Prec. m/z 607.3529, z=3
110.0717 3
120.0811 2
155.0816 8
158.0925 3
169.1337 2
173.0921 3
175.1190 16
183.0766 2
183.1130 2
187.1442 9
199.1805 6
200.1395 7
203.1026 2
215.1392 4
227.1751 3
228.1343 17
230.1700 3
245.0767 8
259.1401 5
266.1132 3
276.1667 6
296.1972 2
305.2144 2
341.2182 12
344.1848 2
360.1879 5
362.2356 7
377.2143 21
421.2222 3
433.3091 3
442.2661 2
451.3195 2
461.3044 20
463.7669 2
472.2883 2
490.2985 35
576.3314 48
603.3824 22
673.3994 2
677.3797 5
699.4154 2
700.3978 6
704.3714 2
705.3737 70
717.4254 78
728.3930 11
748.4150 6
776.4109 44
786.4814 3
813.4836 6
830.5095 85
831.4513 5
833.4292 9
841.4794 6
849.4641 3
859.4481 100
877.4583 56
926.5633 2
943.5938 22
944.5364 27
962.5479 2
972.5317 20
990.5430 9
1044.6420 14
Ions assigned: b6-H2O+ at 859.4481, y7+ at 830.5095, y6+ at 717.4254, b4+ at 705.3737, b6+ at 877.4583, b3+ at 576.3314, b5+ at 776.4109, y4+ at 490.2985, y8+ at 943.5938, y5+ at 603.3824, y3+ at 377.2143, b7-H2O+ at 972.5317, b2+ at 461.3044, IN internal at 228.1343, y1+ at 175.1190, y9+ at 1044.6420, IIN internal at 341.2182, b7+ at 990.5430, TI-CO internal at 187.1442, AT-H2O internal at 155.0816, DE internal at 245.0767, b1+ at 362.2356, IN-CO internal at 200.1395, y6-NH3+ at 700.3978, II-CO internal at 199.1805, y2+ at 276.1667, a5+ at 748.4150, y7-NH3+ at 813.4836, y2-NH3+ at 259.1401, y3-NH3+ at 360.1879, a4+ at 677.3797, TI internal at 215.1392, AT internal at 173.0921, a2+ at 433.3091, a6+ at 849.4641, y1-NH3+ at 158.0925, II internal at 227.1751, y4-H2O+ at 472.2883, TT internal at 203.1026, y8-NH3+ at 926.5633, TIIN internal at 442.2661, a7+ at 962.5479, cleaved tag at 305.2144, y6-H2O+ at 699.4154
Possible sequences:
  [+304.2071]-GVDEATIINILTTR, probability 99%
Modified residues: a TMTpro tag on the N-terminus; Mass error: -0.4 ppm; Intensity explained: 90%; Bonds covered: 13 of 13; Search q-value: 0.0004; Protein: Annexin (ANXA1, A0A9F2Q3T3); Neutral mass: 1819.037 Da; Order taken from the database: none

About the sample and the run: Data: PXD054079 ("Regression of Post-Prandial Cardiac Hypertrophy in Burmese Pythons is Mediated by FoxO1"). The material is from Python bivittatus. Digested with trypsin. Data acquired on Q Exactive HF-X. The software merged each recognised isotope cluster into one peak at charge 1.